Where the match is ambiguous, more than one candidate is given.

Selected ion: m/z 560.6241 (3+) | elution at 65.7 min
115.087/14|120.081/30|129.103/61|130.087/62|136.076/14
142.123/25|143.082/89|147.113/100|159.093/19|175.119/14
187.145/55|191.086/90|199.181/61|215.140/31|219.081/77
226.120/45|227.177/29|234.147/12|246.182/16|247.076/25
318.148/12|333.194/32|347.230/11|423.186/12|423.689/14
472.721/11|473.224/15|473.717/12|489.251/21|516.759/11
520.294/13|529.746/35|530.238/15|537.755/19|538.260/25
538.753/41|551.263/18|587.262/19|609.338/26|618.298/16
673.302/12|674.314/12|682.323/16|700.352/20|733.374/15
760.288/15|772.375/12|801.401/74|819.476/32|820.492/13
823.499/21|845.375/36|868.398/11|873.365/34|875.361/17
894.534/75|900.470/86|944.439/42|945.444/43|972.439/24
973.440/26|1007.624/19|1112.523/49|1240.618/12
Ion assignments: 120.081 F immonium, 129.103 y1-H2O, 130.087 y1-NH3, 147.113 y1, 159.093 W immonium, 187.145 a2, 215.140 b2, 333.194 y2, 489.251 y11^3, 682.323 y5, 733.374 y11^2, 868.398 y6, 1112.523 y8, 1240.618 y9
Proposed sequence: ITPQKPFWFSDWK
Match probability: 99%
Formula: C84H114N18O19; Monoisotopic mass: 1678.8508 Da; Precursor mass error: -0.2 ppm; Bond coverage: 7 of 12; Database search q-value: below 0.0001; Protein match: Iron-sulfur cluster assembly factor IBA57, mitochondrial (IBA57, P47158); Residues the ladder does not order: I1-T2, P3-Q4, P6-F7, F9-D11
Apparently also in the isolation window: ILASLYILSK, charge 2, m/z 560.85; its peaks: 227.177 b2, 234.147 y2, 347.230 y3, 823.499 y7, 894.534 y8, 1007.624 y9

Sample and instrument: The sample material stems from Saccharomyces cerevisiae. Percoll-gradient purified mitochondria from YPGlyA-grown cells, guanidine lysis, acetone precipitation, tryptic digestion; Evosep One with Orbitrap Exploris 480, DDA positive mode; searches include phosphoadenosine (HKSTY) and phosphorylation variable modifications. Conditions of this sample: material: mitochondria; method: Orbitrap Exploris 480, DDA positive mode. Proteins were subjected to digestion with trypsin.